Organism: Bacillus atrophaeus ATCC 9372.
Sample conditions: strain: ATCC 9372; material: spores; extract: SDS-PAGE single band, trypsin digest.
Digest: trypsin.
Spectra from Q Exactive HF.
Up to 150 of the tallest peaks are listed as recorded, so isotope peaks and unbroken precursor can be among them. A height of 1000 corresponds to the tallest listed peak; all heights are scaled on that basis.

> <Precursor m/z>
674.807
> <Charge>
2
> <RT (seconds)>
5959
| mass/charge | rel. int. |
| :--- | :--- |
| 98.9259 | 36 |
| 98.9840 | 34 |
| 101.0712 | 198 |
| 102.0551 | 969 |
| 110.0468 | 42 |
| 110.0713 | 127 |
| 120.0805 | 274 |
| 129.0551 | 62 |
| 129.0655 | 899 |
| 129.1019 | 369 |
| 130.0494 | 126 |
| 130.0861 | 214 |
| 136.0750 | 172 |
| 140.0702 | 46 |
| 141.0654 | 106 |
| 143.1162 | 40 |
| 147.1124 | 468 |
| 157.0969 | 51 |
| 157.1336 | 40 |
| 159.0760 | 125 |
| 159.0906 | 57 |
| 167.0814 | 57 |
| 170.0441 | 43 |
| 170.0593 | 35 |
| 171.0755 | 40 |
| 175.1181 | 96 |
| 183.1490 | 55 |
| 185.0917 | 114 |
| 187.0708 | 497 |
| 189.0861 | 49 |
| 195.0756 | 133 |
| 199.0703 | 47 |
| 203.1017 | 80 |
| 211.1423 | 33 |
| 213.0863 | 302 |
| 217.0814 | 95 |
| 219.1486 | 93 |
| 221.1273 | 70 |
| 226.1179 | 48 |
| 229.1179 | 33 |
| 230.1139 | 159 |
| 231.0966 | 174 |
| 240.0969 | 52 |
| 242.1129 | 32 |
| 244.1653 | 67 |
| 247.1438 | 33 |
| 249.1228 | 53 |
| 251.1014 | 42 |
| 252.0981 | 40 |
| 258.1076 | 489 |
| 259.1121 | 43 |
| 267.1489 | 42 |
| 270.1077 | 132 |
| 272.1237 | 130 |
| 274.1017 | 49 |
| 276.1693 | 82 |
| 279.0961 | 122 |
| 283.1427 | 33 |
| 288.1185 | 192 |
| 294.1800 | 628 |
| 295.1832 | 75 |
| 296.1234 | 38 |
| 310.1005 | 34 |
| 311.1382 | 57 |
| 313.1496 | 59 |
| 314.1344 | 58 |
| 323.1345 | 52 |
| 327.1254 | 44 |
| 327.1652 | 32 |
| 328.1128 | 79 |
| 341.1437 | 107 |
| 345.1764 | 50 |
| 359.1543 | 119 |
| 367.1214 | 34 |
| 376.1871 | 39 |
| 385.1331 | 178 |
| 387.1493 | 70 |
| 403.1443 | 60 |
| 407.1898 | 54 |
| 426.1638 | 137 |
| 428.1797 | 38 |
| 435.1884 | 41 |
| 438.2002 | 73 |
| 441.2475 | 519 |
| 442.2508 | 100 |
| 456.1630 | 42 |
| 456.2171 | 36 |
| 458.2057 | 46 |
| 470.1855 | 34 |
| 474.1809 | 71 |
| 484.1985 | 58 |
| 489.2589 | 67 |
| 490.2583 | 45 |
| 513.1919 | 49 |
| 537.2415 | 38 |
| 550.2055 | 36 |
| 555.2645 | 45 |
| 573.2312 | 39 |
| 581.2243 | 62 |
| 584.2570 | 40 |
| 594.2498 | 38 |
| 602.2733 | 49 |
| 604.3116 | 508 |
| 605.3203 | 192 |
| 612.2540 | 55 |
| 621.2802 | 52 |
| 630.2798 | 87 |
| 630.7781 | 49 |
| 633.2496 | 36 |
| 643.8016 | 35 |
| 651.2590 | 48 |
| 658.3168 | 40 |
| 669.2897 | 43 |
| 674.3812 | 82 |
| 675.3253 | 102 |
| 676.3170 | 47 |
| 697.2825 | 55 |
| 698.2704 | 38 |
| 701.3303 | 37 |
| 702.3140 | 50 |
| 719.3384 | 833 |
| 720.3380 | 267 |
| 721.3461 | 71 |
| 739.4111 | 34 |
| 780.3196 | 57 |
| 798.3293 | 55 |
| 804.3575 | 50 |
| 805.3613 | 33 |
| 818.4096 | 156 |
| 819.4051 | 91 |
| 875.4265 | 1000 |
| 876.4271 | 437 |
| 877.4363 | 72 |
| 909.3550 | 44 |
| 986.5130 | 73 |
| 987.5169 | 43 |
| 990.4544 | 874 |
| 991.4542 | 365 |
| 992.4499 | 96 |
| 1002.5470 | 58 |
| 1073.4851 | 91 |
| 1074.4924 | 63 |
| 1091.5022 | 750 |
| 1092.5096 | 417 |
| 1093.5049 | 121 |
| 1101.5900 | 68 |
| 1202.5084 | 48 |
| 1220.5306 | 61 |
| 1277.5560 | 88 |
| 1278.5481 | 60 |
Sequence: AGETDGVDYFFK
Confidence: secure
PTMs: none | Molecular formula: C62H85N13O21 | Matched intensity: 76% | Cleavages seen: 11 of 11 | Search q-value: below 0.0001 | Protein match: Guanylate kinase (gmk, A0ABN3Z819) | Residues whose order the peaks leave open: none
Annotated peaks:
m/z 101.0712: a2
m/z 102.0551: imm E
m/z 120.0805: imm F
m/z 129.0655: b2
m/z 129.1019: y1-H2O
m/z 130.0861: y1-NH3
m/z 136.0750: imm Y
m/z 147.1124: y1
m/z 157.0969: int GV
m/z 159.0760: int GE-CO
m/z 187.0708: int GE
m/z 189.0861: int TD-CO
m/z 199.0703: int TD-H2O
m/z 203.1017: int ET-CO
m/z 213.0863: int ET-H2O
m/z 217.0814: int TD
m/z 230.1139: a3
m/z 231.0966: int ET
m/z 240.0969: b3-H2O
m/z 251.1014: int DY-CO
m/z 258.1076: b3
m/z 259.1121: b3 13C
m/z 270.1077: int GET-H2O
m/z 272.1237: int DGV
m/z 274.1017: int TDG
m/z 276.1693: y2-H2O
m/z 279.0961: int DY
m/z 283.1427: int YF-CO
m/z 288.1185: int GET
m/z 294.1800: y2
m/z 295.1832: y2 13C
m/z 311.1382: int YF
m/z 341.1437: b4-H2O
m/z 359.1543: b4
m/z 387.1493: int DGVD
m/z 403.1443: int GETD
m/z 426.1638: int DYF
m/z 435.1884: int GVDY
m/z 441.2475: y3
m/z 442.2508: y3 13C
m/z 458.2057: int YFF
m/z 474.1809: b5
m/z 513.1919: b6-H2O
m/z 573.2312: int DYFF
m/z 604.3116: y4
m/z 605.3203: y4 13C
m/z 612.2540: b7-H2O
m/z 701.3303: y5-H2O
m/z 702.3140: y5-NH3
m/z 719.3384: y5
m/z 720.3380: y5 13C
m/z 721.3461: y5 13C2
m/z 818.4096: y6
m/z 875.4265: y7
m/z 876.4271: y7 13C
m/z 877.4363: y7 13C2
m/z 990.4544: y8
m/z 991.4542: y8 13C
m/z 992.4499: y8 13C2
m/z 1073.4851: y9-H2O
m/z 1074.4924: y9-H2O 13C
m/z 1091.5022: y9
m/z 1092.5096: y9 13C
m/z 1093.5049: y9 13C2
m/z 1202.5084: b11
m/z 1277.5560: y11